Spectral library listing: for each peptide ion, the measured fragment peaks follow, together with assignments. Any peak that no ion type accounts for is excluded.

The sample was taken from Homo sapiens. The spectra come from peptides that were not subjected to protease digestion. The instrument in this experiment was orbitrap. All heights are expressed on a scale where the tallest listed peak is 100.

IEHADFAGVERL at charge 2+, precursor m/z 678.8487
1243.607   11 y11
1225.596   6 b11
1114.561   66 y10
1096.551   5 y10-H2O
977.504   100 y9
906.467   76 y8
791.441   60 y7
644.372   18 y6
604.790   3 b11-NH3^2
573.335   17 y5
566.257   3 b5
471.198   3 int. HADF
451.231   3 b4
391.161   2 int. DFAG
380.193   26 b3
362.182   6 b3-H2O
338.147   4 int. EHA
324.130   9 int. HAD
320.135   3 int. EHA-H2O
288.203   9 y2
271.177   4 y2-NH3
267.109   16 int. EH
249.099   10 int. EH-H2O
243.135   5 b2
239.114   3 int. EH-CO
215.139   9 a2
209.103   22 int. HA
181.108   12 int. HA-CO
132.102   5 y1
120.081   10 imm(F)
112.087   3 imm(R-NH3)
110.071   88 imm(H)
P(correct): 99%

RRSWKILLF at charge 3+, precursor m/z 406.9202
940.583   31 b7
912.587   100 a7
827.500   20 b6
809.487   23 b6-H2O
799.504   61 a6
714.415   39 b5
166.086   24 y1
159.092   15 imm(W)
157.108   7 b2^2
120.081   81 imm(F)
P(correct): 99%

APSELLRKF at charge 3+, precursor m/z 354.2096
892.525   100 y7
805.491   29 y6
676.450   71 y5
659.425   6 y5-NH3
563.366   43 y4
511.372   9 int. LLRK
450.283   11 y3
433.256   6 y3-NH3
403.251   7 y6^2
394.245   7 y6-H2O^2
338.729   12 y5^2
330.531   12 y8^3
294.183   5 y2
141.102   12 a2
120.081   63 imm(F)
P(correct): 99%